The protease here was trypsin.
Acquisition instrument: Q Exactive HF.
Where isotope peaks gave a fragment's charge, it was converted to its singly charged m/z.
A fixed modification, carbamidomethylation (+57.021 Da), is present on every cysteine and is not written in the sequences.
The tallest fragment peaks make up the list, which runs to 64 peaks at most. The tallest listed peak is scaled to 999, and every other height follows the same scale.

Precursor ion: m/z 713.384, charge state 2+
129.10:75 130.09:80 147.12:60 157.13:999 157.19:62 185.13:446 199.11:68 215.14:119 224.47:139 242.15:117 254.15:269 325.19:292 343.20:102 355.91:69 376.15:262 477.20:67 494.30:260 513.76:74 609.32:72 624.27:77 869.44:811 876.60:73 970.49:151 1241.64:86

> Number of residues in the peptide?
13 residues in total.

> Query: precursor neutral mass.
The m/z less the proton mass (1.00728), all multiplied by 2, is 1424.753 Da.

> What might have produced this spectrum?
ALGTLTPYDTFVK
How sure: 99%

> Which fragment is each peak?
494.30,y4
609.32,y5
869.44,y7
970.49,y8
1241.64,y11
185.13,b2
242.15,b3
343.20,b4
129.10,y1-H2O
130.09,y1-NH3
325.19,b4-H2O
157.13,a2
199.11,internal TP
215.14,internal TL
376.15,internal PYD
477.20,internal TPYD
624.27,internal PYDTF

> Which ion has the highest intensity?
m/z 157.13 is identified as a2, representing the first 2 residues (AL), charge 1+, minus CO.

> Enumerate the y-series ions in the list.
y4, y5, y7, y8 and y11.

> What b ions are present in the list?
b2, b3 and b4.